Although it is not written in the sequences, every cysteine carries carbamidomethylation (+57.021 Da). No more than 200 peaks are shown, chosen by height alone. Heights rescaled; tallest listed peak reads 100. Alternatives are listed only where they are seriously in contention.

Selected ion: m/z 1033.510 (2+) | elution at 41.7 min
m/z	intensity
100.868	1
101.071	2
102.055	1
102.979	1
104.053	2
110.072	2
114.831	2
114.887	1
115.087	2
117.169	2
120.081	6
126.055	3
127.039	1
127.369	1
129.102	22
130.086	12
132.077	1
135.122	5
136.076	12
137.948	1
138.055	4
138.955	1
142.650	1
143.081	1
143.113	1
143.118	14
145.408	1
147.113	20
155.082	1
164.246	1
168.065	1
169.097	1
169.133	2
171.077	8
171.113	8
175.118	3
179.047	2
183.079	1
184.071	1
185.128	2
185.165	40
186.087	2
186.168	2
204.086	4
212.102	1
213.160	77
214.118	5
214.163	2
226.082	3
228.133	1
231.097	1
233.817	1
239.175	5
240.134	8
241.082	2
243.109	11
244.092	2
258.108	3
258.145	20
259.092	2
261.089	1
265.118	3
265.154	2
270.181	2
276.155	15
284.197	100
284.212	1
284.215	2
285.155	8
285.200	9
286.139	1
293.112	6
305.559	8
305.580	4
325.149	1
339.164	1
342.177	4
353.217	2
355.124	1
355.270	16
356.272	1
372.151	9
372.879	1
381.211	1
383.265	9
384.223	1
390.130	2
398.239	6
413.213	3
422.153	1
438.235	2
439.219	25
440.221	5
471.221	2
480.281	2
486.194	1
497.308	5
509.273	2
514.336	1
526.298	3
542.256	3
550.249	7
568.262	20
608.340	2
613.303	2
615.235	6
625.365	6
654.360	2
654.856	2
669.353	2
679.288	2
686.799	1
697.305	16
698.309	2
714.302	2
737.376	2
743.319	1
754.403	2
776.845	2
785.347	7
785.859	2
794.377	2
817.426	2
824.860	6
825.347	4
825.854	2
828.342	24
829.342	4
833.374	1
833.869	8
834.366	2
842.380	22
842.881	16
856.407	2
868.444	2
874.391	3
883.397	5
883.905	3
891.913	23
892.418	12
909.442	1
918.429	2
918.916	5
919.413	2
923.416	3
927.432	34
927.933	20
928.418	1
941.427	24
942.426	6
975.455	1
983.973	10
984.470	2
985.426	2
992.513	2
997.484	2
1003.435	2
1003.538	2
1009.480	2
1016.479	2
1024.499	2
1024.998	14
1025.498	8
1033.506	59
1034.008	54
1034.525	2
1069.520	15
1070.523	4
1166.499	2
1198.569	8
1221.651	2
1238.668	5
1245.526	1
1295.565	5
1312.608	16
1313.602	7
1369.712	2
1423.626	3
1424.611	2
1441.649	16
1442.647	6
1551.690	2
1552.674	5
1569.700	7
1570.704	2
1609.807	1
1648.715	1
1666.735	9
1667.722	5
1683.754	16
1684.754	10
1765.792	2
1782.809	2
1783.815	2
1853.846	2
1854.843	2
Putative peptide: VLAVNQENEKLMEEYEK
Chance of being right: 99%
PTMs: none | Share of listed intensity explained: 83% | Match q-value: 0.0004 | Source protein: Alpha-actinin-3 (Actn3, O88990) | Protein positions: 278-294 | Taxon: Mus musculus | Neutral mass: 2065.005 Da | Stretches of unproven order: none
Matched peaks: y1 = 147.11, y2 = 276.16, y3 = 439.22, y4 = 568.26, y5 = 697.31, y6 = 828.34, y7 = 941.43, y8 = 1069.52, y9 = 1198.57, y10 = 1312.61, y11 = 1441.65, y12 = 1569.70, y13 = 1683.75, y13²⁺ = 842.38, y14 = 1782.81, y14²⁺ = 891.91, y15 = 1853.85, y15²⁺ = 927.43, y16²⁺ = 983.97, b2 = 213.16, b3 = 284.20, b4 = 383.27, b5 = 497.31, b6 = 625.37, b7 = 754.40, b8 = 868.44, b9 = 997.48, b11 = 1238.67, b12 = 1369.71, y1-H2O = 129.10, y1-NH3 = 130.09, y2-H2O = 258.15, y4-H2O = 550.25, y5-H2O = 679.29, y7-H2O = 923.42, y11-H2O = 1423.63, y11-NH3 = 1424.61, y12-H2O = 1551.69, y12-NH3 = 1552.67, y12-NH3²⁺ = 776.85, y13-NH3 = 1666.74, y13-H2O²⁺ = 833.37, y13-NH3²⁺ = 833.87, y14-NH3 = 1765.79, y14-NH3²⁺ = 883.40, y15-H2O²⁺ = 918.43, y15-NH3²⁺ = 918.92, y16-NH3²⁺ = 975.46, b5-NH3 = 480.28, b6-NH3 = 608.34, b7-NH3 = 737.38, b11-NH3 = 1221.65, a2 = 185.17, a4 = 355.27, precursor-H2O²⁺ = 1024.50, precursor-NH3²⁺ = 1025.00, precursor²⁺ = 1033.51, AV-CO internal = 143.12, AV internal = 171.11, LA internal = 185.13, VN internal = 214.12, EN-H2O internal = 226.08, EE-CO internal = 231.10, EE-H2O internal = 241.08, NQ internal = 243.11, EN internal = 244.09, QE internal = 258.11, EE internal = 259.09, ME internal = 261.09, EY-CO internal = 265.12, AVN internal = 285.16, EY internal = 293.11, VNQ internal = 342.18, NQE internal = 372.15, MEE internal = 390.13, LAVN internal = 398.24, AVNQ internal = 413.21, EEY internal = 422.15, VNQE internal = 471.22, NQEN internal = 486.19, immonium Q = 101.07, immonium E = 102.06, immonium M = 104.05, immonium Y = 136.08, a2+i = 186.17, b2+i = 214.16, a4+i = 356.27, y3+i = 440.22, y5+i = 698.31, y6+i = 829.34, y13-NH3²⁺+i = 834.37, y13²⁺+i = 842.88, y14-NH3²⁺+i = 883.91, y14²⁺+i = 892.42, y15-NH3²⁺+i = 919.41, y15²⁺+i = 927.93, y7+i = 942.43, y16²⁺+i = 984.47, precursor-NH3²⁺+i = 1025.50, precursor²⁺+i = 1034.01, y8+i = 1070.52, y10+i = 1313.60, y11+i = 1442.65, y12+i = 1570.70, y13+i = 1684.75, y14+i = 1783.82, y15+i = 1854.84

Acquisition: The biological source of the sample is Mus musculus. Protease for the digest: trypsin. Fragmentation by HCD.